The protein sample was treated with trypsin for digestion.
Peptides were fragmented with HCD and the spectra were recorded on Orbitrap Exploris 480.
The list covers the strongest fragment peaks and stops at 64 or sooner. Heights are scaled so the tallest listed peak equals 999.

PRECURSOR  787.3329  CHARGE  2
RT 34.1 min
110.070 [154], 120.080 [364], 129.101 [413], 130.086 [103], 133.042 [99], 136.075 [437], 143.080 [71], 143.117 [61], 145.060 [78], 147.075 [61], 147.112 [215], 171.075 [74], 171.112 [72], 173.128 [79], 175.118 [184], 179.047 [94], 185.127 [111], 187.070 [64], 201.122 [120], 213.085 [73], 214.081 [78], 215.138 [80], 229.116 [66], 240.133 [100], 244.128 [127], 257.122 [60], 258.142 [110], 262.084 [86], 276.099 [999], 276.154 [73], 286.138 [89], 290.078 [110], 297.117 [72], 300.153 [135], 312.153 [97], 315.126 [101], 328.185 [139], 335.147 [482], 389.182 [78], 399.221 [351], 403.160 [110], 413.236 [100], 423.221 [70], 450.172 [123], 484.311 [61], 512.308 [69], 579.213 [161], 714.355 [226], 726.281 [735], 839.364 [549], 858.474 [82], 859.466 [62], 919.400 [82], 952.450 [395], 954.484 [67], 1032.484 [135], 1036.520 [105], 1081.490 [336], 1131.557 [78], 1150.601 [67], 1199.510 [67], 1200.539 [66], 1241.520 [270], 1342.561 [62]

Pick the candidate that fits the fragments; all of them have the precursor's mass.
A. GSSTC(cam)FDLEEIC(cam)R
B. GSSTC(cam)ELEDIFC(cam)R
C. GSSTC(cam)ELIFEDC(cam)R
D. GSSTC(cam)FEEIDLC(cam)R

C, that is, GSSTC(cam)ELIFEDC(cam)R.

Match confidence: almost certain
Fragment ions:
m/z 175.118: y1
m/z 335.147: y2
m/z 450.172: y3
m/z 579.213: y4
m/z 726.281: y5
m/z 839.364: y6
m/z 952.450: y7
m/z 1081.490: y8
m/z 1241.520: y9
m/z 1342.561: y10
m/z 145.060: b2
m/z 214.081: b3-H2O
m/z 315.126: b4-H2O
m/z 403.160: int(C(cam)EL)
m/z 120.080: imm F
m/z 133.042: imm C(cam)